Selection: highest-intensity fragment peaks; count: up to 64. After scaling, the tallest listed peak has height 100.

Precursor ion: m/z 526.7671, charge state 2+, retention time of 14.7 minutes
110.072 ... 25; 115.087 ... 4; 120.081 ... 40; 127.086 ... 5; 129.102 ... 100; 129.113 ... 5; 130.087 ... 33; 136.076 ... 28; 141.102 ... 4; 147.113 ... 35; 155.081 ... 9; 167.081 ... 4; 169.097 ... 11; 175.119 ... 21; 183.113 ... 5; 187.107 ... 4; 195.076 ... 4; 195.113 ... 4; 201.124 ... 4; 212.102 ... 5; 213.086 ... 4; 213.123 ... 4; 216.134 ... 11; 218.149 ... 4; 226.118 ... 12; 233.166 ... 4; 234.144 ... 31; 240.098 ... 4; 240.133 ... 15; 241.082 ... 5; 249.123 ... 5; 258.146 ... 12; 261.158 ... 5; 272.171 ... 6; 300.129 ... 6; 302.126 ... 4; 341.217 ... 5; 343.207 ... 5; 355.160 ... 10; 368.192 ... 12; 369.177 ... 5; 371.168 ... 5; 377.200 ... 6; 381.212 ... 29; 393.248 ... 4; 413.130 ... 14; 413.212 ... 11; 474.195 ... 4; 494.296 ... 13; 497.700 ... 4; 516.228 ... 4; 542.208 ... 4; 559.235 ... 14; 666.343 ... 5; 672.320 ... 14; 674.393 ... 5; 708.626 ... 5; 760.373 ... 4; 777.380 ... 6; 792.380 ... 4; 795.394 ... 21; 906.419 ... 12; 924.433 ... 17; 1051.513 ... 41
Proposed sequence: KEEGDIFSK
Est. probability: 99%
Precursor error: +1.0 ppm; Share of listed intensity explained: 56%; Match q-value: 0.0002; Protein match: Large ribosomal subunit protein eL6 (409479, A0A7M7GLH5); Location: 210-218; Order taken from the database: G4-D5
Identified fragments:
129.102 y1-H2O
120.081 immonium F
147.113 y1
130.087 y1-NH3
234.144 y2
381.212 y3
795.394 y7
924.433 y8
240.133 b2-H2O
672.320 b6
559.235 b5
494.296 y4
258.146 b2
906.419 b8
216.134 y2-H2O
777.380 y7-H2O
369.177 b3-H2O
666.343 y6
261.158 int(IF)
542.208 b5-NH3
233.166 int(IF-CO)

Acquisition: Source organism: Apis mellifera. The study asks why honey bees selected for royal jelly production raise far more queens, focusing on sensory differences in nurse bees. Antennal proteomes of nurse bees from unselected Italian bees and royal jelly bees (3 colonies each) were compared by label-free quantification. The protein sample was treated with trypsin for digestion. For these measurements the instrument was Q Exactive.